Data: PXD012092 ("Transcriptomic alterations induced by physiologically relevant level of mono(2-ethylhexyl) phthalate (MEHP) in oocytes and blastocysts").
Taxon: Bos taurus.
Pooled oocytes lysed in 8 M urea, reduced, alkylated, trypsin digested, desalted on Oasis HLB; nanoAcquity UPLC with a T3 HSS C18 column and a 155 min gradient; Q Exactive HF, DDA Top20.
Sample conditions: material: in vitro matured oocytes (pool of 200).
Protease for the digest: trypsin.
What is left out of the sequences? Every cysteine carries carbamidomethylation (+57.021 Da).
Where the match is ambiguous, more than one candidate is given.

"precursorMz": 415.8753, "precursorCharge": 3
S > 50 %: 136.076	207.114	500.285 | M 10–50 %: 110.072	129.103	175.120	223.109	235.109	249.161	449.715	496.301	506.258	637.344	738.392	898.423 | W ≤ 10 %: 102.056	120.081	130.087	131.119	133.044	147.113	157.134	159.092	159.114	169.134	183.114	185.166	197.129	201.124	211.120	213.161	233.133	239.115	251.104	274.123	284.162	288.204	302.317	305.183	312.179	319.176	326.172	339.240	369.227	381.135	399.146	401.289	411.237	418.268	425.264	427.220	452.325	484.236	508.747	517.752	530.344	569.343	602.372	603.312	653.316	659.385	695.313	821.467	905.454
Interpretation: AYICTHPLDR (0.99)
Formula: C54H84N16O16S
Monoisotopic mass: 1244.5972 Da
Mass error: +5.5 ppm
Matched intensity: 63%
Backbone bonds with an ion: 6 of 9
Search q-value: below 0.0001
Protein match: Complex I assembly factor ACAD9, mitochondrial (ACAD9, A0A3Q1MP25)
Taxon: Bos taurus
Precursor neutral mass: 1244.604 Da
Fragment assignments:
mz,ion
110.072,imm H
133.044,imm C(cam)
136.076,imm Y
175.120,y1
207.114,a2
211.120,internal-TH-CO
235.109,b2
239.115,internal-TH
274.123,internal-IC
319.176,y5²⁺
326.172,internal-PLD
381.135,internal-CTH-H2O
399.146,internal-CTH
449.715,y7²⁺
500.285,y4
506.258,y8²⁺
637.344,y5
738.392,y6
898.423,y7